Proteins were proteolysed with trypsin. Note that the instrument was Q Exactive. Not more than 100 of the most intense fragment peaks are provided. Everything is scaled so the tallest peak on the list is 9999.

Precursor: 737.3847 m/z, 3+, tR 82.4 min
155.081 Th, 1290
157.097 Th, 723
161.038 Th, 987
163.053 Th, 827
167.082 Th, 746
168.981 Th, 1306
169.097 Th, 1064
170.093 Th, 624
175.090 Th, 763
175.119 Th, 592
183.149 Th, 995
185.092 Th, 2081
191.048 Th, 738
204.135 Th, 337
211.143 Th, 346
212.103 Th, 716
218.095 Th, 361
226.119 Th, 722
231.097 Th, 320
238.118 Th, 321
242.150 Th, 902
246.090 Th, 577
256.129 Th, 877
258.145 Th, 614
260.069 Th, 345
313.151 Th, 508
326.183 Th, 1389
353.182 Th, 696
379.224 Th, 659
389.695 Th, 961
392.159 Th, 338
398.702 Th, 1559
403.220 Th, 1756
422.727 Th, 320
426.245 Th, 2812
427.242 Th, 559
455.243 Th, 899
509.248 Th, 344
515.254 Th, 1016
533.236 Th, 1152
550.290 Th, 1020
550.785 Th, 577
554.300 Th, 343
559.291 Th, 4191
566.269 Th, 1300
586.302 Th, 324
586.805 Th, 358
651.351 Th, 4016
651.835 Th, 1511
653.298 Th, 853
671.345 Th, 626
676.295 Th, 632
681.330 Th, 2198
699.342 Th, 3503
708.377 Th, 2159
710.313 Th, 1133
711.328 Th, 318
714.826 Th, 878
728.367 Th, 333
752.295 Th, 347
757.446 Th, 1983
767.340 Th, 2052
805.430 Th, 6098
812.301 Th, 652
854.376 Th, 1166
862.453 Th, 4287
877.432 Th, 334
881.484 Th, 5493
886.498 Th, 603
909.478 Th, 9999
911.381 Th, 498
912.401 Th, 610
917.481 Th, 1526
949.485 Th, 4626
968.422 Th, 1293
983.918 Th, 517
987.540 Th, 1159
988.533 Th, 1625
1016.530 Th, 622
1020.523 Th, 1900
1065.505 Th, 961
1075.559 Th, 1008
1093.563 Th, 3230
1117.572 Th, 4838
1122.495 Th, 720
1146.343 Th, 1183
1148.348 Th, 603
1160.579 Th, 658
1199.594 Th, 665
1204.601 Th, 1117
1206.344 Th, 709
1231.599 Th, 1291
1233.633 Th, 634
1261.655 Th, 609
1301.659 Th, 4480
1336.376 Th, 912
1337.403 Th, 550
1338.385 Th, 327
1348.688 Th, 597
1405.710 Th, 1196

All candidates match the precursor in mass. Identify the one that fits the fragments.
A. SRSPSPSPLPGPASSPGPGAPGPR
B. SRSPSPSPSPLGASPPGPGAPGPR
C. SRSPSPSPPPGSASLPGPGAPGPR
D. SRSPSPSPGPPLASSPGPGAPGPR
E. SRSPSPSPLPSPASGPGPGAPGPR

E, peptide SRSPSPSPLPSPASGPGPGAPGPR. Count the b and y ions that match: 16 for A, 15 for B, 12 for C, 12 for D and 24 for E.

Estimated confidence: 0.99
Fragment assignments:
175.119,y1
426.245,y4
554.300,y6
651.351,y7
326.183,y7 2+
708.377,y8
805.430,y9
403.220,y9 2+
862.453,y10
949.485,y11
1020.523,y12
1117.572,y13
559.291,y13 2+
1204.601,y14
1301.659,y15
515.254,b5
699.342,b7
398.702,b8 2+
909.478,b9
455.243,b9 2+
1093.563,b11
1261.655,b13
1348.688,b14
1405.710,b15
550.290,y13-H2O 2+
681.330,b7-H2O
389.695,b8-H2O 2+
1075.559,b11-H2O
586.805,b12-H2O 2+
671.345,a7
881.484,a9
155.081,int. GP
157.097,int. SP-CO
167.082,int. SP-H2O
169.097,int. PA
183.149,int. PL-CO
185.092,int. SP
211.143,int. PL
212.103,int. GPG
226.119,int. PGA
238.118,int. SPA-H2O
256.129,int. SPA
313.151,int. PASG
353.182,int. PSPA